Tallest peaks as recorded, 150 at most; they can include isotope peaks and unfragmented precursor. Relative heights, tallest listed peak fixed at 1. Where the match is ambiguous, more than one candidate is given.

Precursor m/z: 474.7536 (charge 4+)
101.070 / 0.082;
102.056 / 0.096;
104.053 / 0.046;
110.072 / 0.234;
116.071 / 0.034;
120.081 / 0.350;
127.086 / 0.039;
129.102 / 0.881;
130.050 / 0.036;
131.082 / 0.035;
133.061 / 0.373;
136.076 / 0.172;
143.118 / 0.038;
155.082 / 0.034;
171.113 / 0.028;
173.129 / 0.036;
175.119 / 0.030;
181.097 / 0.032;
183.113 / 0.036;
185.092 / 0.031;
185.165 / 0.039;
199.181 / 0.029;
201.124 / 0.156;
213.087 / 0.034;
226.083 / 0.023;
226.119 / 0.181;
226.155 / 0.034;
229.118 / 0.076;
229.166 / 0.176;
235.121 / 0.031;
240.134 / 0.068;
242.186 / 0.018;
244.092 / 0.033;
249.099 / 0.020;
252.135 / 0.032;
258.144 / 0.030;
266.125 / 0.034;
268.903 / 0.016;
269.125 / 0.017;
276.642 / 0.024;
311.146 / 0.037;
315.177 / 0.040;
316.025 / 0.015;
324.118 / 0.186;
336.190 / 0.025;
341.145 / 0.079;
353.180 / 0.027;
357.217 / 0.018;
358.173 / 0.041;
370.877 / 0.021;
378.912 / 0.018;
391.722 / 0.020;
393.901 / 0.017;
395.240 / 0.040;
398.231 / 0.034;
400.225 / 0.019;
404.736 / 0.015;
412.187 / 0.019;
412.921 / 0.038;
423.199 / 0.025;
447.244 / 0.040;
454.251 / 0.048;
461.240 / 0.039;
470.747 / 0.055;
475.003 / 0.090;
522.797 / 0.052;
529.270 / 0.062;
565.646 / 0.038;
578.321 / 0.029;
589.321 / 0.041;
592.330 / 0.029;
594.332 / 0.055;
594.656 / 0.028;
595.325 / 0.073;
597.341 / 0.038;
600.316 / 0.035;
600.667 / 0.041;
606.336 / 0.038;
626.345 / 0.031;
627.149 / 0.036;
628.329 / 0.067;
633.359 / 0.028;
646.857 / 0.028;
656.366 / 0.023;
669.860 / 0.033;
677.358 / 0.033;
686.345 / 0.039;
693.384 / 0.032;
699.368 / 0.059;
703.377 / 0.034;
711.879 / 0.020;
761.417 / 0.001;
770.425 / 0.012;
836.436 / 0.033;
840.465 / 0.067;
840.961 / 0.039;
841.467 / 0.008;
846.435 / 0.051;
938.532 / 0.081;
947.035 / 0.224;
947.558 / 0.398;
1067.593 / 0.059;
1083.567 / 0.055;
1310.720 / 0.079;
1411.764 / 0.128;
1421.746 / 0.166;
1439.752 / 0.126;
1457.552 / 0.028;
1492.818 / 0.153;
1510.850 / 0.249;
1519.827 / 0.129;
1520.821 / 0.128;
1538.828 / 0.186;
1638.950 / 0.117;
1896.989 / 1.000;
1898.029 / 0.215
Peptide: VEKGDVAFVKHQTVPQN 99%
Modifications: none
Chemical formula: C84H134N24O26
Calculated monoisotopic mass: 1894.9901 Da
Mass error: -2.5 ppm
Bonds covered: 10 of 16
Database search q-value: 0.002
Source protein: Serotransferrin (TF, P02787)
Organism: Homo sapiens
Observed mass: 1894.985 Da
Labelled peaks: 101.07: Q immonium; 102.06: E immonium; 110.07: H immonium; 120.08: F immonium; 133.06: y_1+; 201.12: a_2+; 229.12: b_2+; 244.09: y_2-NH3+; 341.15: y_3-NH3+; 357.22: b_3+; 358.17: y_3+; 628.33: b_6+; 669.86: b_12++; 686.35: y_6+; 699.37: b_7+; 711.88: b_13-NH3++; 761.42: b_14-NH3++; 846.44: b_8+; 1411.76: a_13+; 1421.75: b_13-H2O+; 1439.75: b_13+; 1538.83: b_14+

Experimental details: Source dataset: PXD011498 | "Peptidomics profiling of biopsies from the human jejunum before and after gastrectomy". Derived from Homo sapiens. Experimental condition: material: jejunum biopsy tissue; extract: peptides, guanidine HCl homogenate, acetonitrile precipitation, HLB solid phase extraction, reduced and alkylated. Proteolytic digestion was not part of the sample preparation. Spectra from Q Exactive.